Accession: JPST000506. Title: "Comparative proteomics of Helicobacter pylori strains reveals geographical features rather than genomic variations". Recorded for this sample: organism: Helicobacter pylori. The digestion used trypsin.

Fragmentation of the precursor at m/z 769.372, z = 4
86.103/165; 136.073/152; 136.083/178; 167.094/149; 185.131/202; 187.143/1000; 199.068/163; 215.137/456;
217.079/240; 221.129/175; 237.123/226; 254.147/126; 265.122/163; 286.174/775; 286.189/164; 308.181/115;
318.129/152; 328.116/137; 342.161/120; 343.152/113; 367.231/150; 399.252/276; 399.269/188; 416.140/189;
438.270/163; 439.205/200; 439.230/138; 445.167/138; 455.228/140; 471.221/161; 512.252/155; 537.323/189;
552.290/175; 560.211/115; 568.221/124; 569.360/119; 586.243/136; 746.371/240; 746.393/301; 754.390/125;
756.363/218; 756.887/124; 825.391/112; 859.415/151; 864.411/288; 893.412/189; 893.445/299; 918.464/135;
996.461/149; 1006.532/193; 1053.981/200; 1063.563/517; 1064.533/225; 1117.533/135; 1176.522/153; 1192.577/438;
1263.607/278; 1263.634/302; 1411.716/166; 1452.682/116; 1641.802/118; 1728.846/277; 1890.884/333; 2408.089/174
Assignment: TIALVGLGDQDTYSETFAEGIFH(+57.02)IYEK [favoured, 70%]; alternatively other [outside chance, 30%]
Neutral mass: 3073.459 Da
Ions assigned:
- 136.07: immonium Y
- 187.14: a2
- 215.14: b2
- 286.17: b3
- 318.13: int. SET
- 399.25: b4
- 416.14: int. GDQD
- 552.29: y4
- 746.37: y5
- 756.36: y12++
- 864.41: y14++
- 893.45: y6
- 996.46: y16++
- 1006.53: y7
- 1053.98: y17++
- 1063.56: y8
- 1192.58: y9
- 1263.63: y10
- 1890.88: y15